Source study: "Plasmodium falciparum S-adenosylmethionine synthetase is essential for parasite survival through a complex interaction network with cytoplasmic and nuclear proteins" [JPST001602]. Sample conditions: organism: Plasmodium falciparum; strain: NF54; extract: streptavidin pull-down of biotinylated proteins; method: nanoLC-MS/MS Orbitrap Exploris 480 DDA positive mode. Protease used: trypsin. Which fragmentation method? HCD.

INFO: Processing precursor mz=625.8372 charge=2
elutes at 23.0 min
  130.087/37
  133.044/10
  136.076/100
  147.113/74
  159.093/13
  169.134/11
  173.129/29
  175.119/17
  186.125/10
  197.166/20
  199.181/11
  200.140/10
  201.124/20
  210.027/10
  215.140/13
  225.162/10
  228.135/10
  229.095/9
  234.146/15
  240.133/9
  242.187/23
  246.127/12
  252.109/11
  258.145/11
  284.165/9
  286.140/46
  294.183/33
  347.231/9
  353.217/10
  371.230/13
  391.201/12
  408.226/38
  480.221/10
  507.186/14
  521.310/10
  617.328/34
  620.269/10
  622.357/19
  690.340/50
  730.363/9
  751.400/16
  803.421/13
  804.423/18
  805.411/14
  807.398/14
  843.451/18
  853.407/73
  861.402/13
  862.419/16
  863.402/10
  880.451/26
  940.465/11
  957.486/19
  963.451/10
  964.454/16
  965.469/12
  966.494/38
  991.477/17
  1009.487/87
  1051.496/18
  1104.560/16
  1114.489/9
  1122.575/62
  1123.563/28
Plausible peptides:
1. KLEEETLNFK, probability 0.99
Modified residues: none | Formula: C56H91N13O19 | Monoisotopic mass: 1249.6554 Da | Matched intensity: 45% | Bond coverage: 9 of 9 | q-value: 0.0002 | Observed mass: 1249.660 Da
Ions assigned: y1-NH3 (130.09), y1 (147.11), internal LN-CO (200.14), internal TL (215.14), b2-NH3 (225.16), internal LN (228.14), b2 (242.19), y2 (294.18), b3-H2O (353.22), b3 (371.23), y3-NH3 (391.20), y3 (408.23), y4 (521.31), prec-NH3++ (617.33), y5 (622.36), b6 (730.36), y6 (751.40), b7 (843.45), y7 (880.45), b8-NH3 (940.47), b8 (957.49), y8-H2O (991.48), y8 (1009.49), b9 (1104.56), y9 (1122.58)